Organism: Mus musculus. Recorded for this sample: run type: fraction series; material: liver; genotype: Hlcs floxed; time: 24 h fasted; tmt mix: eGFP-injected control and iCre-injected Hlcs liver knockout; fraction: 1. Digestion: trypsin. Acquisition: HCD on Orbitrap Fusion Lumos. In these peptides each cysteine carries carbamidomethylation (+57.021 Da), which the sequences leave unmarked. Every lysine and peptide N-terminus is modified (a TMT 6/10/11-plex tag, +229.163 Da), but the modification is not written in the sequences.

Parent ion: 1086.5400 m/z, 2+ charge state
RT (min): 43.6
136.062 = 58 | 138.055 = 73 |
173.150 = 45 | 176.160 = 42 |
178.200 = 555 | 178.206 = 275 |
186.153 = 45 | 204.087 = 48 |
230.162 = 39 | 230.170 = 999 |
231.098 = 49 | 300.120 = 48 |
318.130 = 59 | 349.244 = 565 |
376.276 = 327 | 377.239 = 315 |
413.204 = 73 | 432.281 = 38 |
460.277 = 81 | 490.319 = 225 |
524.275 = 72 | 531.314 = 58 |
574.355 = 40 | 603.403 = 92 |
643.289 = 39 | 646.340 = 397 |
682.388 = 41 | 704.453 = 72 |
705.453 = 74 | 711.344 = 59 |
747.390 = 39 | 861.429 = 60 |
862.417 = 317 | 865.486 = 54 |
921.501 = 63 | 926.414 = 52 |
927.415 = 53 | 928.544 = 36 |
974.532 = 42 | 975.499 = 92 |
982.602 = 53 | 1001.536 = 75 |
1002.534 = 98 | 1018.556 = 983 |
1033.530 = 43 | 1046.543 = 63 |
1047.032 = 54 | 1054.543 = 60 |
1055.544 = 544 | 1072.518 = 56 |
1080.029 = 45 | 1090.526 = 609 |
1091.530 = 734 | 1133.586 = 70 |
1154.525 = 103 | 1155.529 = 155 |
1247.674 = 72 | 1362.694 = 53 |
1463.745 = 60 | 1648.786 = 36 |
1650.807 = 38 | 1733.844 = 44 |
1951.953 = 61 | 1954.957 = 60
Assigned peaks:
y1 +K: 376.276
y2 +N: 490.319
y3 +L: 603.403
y4 +T: 704.453
y6 +GC: 921.501
y7 +P: 1018.556
y8 +D: 1133.586
b1 +F: 377.239
b2 +M(ox): 524.275
b6: 926.414
b8 +LD: 1154.525
y7-NH3: 1001.536
b2-CH4SO: 460.277
b3-CH4SO: 531.314
b4-CH4SO: 646.340
b5-CH4SO: 747.390
b6-CH4SO: 862.417
b7-CH4SO: 975.499
b8-CH4SO: 1090.526
a1: 349.244
precursor-CH4SO++: 1054.543
int(PGCTLN): 643.289
cleaved tag: 230.170
b6 isotope: 927.415
b8-CH4SO isotope: 1091.530
Call: FM(ox)ADTDLDPGCTLNK
Conf.: 0.99
Formula: C87[13C]8H152N20[15N]2O31S2; Precursor error: +0.5 ppm; Intensity explained: 66%; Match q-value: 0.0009; Species: Mus musculus; Measured neutral mass: 2171.065 Da; Residues the ladder does not order: A3-D6, G10-C11